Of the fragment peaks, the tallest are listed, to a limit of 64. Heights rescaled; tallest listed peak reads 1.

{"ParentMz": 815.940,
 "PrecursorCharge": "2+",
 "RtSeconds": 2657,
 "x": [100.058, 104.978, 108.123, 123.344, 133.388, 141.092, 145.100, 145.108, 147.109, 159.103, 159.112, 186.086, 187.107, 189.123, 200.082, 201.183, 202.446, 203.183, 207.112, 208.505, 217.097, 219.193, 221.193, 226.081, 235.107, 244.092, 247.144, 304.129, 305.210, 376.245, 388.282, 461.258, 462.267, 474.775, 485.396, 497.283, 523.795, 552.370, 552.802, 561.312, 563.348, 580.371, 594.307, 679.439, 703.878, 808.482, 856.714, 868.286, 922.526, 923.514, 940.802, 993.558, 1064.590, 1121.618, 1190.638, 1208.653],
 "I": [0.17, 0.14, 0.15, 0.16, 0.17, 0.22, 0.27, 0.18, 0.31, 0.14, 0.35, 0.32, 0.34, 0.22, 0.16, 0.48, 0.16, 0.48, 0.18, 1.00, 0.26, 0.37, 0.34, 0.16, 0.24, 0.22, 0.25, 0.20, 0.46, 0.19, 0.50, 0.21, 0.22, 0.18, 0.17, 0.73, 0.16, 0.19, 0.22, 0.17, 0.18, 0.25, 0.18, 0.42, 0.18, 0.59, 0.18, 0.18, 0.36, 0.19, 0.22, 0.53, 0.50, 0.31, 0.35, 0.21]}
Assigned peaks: 497.283 [b6 2+], 808.482 [b4], 993.558 [b6], 1064.590 [b7], 305.210 [tag ion], 679.439 [b3], 922.526 [b5], 1190.638 [b9-H2O], 1121.618 [b8], 580.371 [b2], 552.802 [b8-NH3 2+], 189.123 [y2], 1208.653 [b9], 563.348 [b2-NH3], 561.312 [b8 2+], 523.795 [b7-H2O 2+]
Interpretation: K[+304.2054]FVENAAGSFSVA (prob. 95%)
Calculated mass: 1629.8669 Da

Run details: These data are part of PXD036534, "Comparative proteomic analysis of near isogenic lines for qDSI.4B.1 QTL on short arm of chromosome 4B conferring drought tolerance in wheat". organism=Triticum aestivum. Enzyme: trypsin. MS used: Q Exactive HF.